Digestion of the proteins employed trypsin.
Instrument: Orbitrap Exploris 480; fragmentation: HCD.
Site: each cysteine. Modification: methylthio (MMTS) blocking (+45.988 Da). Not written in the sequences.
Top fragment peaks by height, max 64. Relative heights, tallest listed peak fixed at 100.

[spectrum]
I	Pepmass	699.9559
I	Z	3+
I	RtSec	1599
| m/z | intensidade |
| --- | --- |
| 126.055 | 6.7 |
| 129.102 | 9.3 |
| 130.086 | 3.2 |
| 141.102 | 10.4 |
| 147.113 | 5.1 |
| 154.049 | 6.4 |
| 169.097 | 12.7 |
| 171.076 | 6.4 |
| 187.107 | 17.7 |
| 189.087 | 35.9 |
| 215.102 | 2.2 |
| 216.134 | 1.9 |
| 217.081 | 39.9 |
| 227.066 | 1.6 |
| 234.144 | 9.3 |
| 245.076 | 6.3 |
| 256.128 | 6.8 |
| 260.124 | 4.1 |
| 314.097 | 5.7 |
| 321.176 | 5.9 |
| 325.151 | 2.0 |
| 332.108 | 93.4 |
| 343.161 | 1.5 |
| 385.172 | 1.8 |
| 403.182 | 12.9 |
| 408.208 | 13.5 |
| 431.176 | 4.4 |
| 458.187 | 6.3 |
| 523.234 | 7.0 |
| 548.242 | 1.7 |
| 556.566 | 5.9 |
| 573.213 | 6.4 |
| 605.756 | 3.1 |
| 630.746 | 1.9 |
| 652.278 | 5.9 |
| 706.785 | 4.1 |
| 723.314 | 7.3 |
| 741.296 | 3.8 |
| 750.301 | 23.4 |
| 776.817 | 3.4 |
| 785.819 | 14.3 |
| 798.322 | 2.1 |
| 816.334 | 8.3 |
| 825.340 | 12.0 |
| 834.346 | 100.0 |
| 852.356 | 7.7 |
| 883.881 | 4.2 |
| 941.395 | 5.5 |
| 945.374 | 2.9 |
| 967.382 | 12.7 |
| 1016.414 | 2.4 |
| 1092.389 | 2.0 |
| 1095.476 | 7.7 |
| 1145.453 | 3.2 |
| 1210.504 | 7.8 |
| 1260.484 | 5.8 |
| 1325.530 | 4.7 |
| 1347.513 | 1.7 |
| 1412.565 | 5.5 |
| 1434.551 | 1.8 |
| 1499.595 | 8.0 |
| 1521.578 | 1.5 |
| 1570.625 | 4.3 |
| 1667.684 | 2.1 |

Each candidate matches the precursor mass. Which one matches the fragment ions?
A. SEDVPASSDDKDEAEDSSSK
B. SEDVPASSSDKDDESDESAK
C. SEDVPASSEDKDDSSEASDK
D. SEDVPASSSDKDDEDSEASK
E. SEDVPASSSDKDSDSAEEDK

A

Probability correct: 0.99
Peak identities: {"y1+": 147.113, "y2+": 234.144, "y3+": 321.176, "y4+": 408.208, "y5+": 523.234, "y6+": 652.278, "y7+": 723.314, "y8+": 852.356, "y9+": 967.382, "y10+": 1095.476, "y10++": 548.242, "y11+": 1210.504, "y11++": 605.756, "y12+": 1325.530, "y13+": 1412.565, "y13++": 706.785, "y14+": 1499.595, "y14++": 750.301, "y15+": 1570.625, "y15++": 785.819, "y16+": 1667.684, "y16++": 834.346, "y17++": 883.881, "y18++": 941.395, "b2+": 217.081, "b3+": 332.108, "b4+": 431.176, "y1-H2O+": 129.102, "y1-NH3+": 130.086, "y2-H2O+": 216.134, "y14-H2O++": 741.296, "y15-H2O++": 776.817, "y16-H2O++": 825.340, "b3-H2O+": 314.097, "a2+": 189.087, "a4+": 403.182, "internal PA-CO": 141.102, "internal PA": 169.097, "internal DV-CO": 187.107, "internal DV": 215.102, "internal ED-H2O": 227.066, "internal ED": 245.076, "internal PAS": 256.128, "internal PASS": 343.161, "internal PASSD": 458.187, "internal PASSDD": 573.213}